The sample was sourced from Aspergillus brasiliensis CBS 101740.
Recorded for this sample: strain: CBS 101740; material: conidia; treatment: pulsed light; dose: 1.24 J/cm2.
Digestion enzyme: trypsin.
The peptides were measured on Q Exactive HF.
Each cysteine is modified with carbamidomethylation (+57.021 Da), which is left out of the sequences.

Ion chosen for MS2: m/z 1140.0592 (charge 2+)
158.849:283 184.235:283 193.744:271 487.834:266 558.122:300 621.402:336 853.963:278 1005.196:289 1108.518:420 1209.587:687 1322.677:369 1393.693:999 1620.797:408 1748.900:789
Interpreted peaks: 1393.69 (y13), 1748.90 (y17), 1209.59 (y11), 1108.52 (y10), 1322.68 (y12)
Best hit: GCAELGANIALTYSSRPQGGEK, probability 60%
Precursor neutral mass: 2278.104 Da